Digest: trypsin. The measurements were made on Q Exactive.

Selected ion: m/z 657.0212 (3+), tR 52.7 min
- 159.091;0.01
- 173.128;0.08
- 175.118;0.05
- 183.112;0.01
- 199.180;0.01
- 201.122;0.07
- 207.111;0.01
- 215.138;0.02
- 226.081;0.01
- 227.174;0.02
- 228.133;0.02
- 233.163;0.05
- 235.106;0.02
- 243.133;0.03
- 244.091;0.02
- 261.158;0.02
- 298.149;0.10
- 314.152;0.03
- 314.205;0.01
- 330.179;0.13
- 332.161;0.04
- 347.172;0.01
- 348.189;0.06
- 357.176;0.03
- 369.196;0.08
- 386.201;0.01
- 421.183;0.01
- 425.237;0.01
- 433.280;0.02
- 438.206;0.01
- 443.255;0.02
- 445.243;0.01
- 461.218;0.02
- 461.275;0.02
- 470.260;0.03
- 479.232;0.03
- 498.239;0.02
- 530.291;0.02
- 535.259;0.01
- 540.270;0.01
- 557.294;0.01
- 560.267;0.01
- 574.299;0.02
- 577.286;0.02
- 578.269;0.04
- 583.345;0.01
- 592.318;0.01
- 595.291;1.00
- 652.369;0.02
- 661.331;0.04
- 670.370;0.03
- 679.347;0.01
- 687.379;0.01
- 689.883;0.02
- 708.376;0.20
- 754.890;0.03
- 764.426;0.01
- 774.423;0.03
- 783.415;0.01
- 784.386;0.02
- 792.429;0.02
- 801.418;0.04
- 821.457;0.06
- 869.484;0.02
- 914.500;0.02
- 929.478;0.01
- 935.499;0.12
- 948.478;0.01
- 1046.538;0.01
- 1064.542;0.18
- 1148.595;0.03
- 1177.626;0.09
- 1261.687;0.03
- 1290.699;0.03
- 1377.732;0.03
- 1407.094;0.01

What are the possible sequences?
LSFIMSLLENLIPEGHR 99%

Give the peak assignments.
175.118 y1
369.196 y3
498.239 y4
595.291 y5
298.149 y5 2+
708.376 y6
821.457 y7
935.499 y8
1064.542 y9
1177.626 y10
1290.699 y11
1377.732 y12
754.890 y13 2+
201.122 b2
348.189 b3
461.275 b4
592.318 b5
679.347 b6
792.429 b7
1148.595 b10
1261.687 b11
577.286 y5-H2O
578.269 y5-NH3
1046.538 y9-H2O
183.112 b2-H2O
330.179 b3-H2O
574.299 b5-H2O
661.331 b6-H2O
774.423 b7-H2O
173.128 a2
433.280 a4
199.180 internal-LL-CO
207.111 internal-SF-CO
215.138 internal-LE-CO
226.081 internal-EN-H2O
227.174 internal-LL
228.133 internal-NL
233.163 internal-FI-CO
235.106 internal-SF
243.133 internal-LE
244.091 internal-EN
261.158 internal-FI
314.152 internal-IMS-H2O
314.205 internal-SLL
332.161 internal-IMS
357.176 internal-LEN
421.183 internal-PEGH
445.243 internal-IMSL
470.260 internal-LLEN
479.232 internal-SFIM

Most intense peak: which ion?
m/z 595.291 is identified as y5, representing the last 5 residues (PEGHR), charge 1+.

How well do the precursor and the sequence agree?
That is an error of -4.3 ppm, since the calculated m/z is 657.0240.